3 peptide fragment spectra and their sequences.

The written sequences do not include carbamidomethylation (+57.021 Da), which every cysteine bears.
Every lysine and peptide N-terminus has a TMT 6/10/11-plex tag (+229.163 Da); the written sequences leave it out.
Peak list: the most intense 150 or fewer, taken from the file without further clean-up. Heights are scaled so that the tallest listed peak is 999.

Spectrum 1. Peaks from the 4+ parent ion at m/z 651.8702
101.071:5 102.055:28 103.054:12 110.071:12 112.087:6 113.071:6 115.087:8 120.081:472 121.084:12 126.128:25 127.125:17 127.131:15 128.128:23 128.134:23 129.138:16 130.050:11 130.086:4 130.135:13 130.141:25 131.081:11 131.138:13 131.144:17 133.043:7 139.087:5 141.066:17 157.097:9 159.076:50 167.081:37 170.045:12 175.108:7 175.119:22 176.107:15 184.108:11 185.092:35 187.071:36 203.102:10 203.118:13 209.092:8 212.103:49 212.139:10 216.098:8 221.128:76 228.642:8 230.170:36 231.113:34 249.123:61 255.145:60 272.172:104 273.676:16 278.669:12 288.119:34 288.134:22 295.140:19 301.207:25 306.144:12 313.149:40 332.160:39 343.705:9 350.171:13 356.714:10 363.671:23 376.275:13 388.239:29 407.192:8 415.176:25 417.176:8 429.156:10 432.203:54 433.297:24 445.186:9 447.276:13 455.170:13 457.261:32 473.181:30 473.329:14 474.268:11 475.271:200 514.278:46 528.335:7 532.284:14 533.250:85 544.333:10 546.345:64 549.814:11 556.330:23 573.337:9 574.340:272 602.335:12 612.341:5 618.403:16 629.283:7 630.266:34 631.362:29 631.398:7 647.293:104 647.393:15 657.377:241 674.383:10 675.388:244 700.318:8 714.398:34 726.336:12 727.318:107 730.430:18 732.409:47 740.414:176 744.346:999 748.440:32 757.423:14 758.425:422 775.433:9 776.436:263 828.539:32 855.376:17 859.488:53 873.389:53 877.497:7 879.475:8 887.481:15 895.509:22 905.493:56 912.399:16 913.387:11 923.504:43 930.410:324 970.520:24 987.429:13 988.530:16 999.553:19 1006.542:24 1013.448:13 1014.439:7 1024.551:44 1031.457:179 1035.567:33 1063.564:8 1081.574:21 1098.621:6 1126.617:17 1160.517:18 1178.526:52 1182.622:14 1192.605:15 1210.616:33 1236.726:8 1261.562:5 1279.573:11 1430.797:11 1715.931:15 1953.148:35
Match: ADSVANQGTKVEGITNQGK
Est. probability: 0.90
Alternative assignments: n/a
Mods: only the fixed ones; Error: +1.1 ppm; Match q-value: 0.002; Measured neutral mass: 2603.452 Da
Labelled peaks:
574.340	a4
475.271	a3
230.170	cleaved tag
388.239	a2
102.055	E immonium
130.141	tag reporter
126.128	tag reporter
301.207	b1
433.297	y2
128.128	tag reporter
128.134	tag reporter
127.125	tag reporter
131.144	tag reporter
129.138	tag reporter
127.131	tag reporter
1715.931	b13
376.275	y1
131.138	tag reporter
130.135	tag reporter
602.335	b4
1430.797	b10
544.333	y3-NH3
101.071	Q immonium

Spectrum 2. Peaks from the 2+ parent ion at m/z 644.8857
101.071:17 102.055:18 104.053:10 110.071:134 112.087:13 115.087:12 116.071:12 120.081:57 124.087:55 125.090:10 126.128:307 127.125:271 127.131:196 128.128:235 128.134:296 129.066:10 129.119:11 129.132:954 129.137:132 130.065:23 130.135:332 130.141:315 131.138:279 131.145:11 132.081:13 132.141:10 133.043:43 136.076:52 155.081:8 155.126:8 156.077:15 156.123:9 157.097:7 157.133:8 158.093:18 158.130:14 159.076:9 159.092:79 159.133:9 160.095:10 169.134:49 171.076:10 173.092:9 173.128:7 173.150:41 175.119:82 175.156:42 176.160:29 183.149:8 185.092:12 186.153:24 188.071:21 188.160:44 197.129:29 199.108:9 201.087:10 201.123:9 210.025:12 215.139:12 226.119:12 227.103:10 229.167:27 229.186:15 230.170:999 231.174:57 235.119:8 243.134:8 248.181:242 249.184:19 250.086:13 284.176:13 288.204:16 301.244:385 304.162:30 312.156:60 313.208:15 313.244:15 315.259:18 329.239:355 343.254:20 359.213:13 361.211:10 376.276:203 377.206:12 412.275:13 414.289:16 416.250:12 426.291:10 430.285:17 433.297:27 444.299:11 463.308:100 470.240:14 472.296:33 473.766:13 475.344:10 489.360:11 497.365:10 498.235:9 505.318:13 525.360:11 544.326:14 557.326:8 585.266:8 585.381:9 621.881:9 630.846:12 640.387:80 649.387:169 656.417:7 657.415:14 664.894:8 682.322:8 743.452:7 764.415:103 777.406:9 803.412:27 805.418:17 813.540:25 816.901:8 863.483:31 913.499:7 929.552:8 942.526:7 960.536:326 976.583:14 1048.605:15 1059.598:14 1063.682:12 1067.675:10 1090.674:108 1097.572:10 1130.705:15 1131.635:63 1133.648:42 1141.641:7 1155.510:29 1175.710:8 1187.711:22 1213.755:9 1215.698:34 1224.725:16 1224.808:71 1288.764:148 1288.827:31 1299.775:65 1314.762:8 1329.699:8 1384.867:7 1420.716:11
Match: VPVDWSK
Est. probability: 0.99
Alternative assignments: n/a
Mods: only the fixed ones; Error: -1.9 ppm; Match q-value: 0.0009; Measured neutral mass: 1287.757 Da
Labelled peaks:
230.170	cleaved tag
129.132	tag reporter
301.244	a1
329.239	b1
130.135	tag reporter
960.536	y6
130.141	tag reporter
126.128	tag reporter
128.134	tag reporter
131.138	tag reporter
127.125	tag reporter
128.128	tag reporter
376.276	y1
127.131	tag reporter
649.387	y3
1288.764	parent
129.137	tag reporter
764.415	y4
463.308	y2
640.387	b4
159.092	W immonium
312.156	int PVD
231.174	cleaved tag isotope
863.483	y5
525.360	b3
131.145	tag reporter
160.095	W immonium isotope
132.141	tag reporter isotope
497.365	a3
426.291	b2
498.235	int PVDW
585.266	int PVDWS
942.526	y6-H2O
913.499	b6

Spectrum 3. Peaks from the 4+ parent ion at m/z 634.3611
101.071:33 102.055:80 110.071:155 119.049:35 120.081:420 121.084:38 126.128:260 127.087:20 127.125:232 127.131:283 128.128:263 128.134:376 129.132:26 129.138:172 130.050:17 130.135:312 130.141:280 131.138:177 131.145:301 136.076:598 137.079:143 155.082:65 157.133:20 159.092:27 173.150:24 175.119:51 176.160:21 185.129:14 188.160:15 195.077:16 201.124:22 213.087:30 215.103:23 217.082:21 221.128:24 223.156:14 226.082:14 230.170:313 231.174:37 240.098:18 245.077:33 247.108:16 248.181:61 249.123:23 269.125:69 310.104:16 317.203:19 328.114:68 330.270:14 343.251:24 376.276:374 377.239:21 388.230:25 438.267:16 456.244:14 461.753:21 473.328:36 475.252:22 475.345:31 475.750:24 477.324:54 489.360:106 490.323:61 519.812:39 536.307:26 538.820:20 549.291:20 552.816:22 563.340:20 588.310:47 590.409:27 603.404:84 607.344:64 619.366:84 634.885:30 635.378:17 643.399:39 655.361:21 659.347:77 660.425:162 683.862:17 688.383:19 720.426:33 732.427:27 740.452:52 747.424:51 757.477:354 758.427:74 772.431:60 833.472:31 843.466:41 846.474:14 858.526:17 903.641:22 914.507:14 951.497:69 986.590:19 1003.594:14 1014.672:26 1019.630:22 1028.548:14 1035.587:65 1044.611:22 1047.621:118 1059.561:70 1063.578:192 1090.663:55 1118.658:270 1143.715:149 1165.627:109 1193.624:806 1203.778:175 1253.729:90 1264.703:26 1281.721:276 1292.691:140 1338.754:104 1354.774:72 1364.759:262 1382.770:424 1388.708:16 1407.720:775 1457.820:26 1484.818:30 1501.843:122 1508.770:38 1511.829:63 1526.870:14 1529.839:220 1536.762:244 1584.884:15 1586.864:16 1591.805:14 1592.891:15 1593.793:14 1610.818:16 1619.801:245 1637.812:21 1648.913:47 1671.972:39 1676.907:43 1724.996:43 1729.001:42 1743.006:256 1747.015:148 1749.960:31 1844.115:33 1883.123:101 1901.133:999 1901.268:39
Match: STNKGTAYTFFTPGNLK
Est. probability: 0.99
Alternative assignments: n/a
Mods: only the fixed ones; Error: +0.2 ppm; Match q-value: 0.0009; Measured neutral mass: 2533.415 Da
Labelled peaks:
136.076	Y immonium
1382.770	b9
120.081	F immonium
128.134	tag reporter
376.276	y1
757.477	y5
230.170	cleaved tag
130.135	tag reporter
131.145	tag reporter
127.131	tag reporter
130.141	tag reporter
1281.721	b8
1118.658	b7
128.128	tag reporter
1364.759	b9-H2O
126.128	tag reporter
127.125	tag reporter
1529.839	b10
131.138	tag reporter
129.138	tag reporter
660.425	y4
137.079	Y immonium isotope
1501.843	a10
1047.621	b6
489.360	y2
1253.729	a8
603.404	y3
1354.774	a9
269.125	int PGN
1511.829	b10-H2O
1090.663	a7
740.452	y5-NH3
1648.913	a11
1676.907	b11
643.399	y4-NH3
121.084	F immonium isotope
231.174	cleaved tag isotope
1264.703	b8-NH3
129.132	tag reporter
1019.630	a6
317.203	b1
858.526	y6

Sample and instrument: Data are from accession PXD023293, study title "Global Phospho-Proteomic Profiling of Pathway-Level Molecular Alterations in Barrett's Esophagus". Sample from Homo sapiens. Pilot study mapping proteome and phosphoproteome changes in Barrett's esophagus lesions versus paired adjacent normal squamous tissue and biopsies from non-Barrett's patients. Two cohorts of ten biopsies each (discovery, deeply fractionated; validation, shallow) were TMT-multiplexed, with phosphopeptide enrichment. The digestion used trypsin. For these measurements the instrument was Q Exactive HF-X. Charge deconvolution was applied to those fragments whose charge was readable.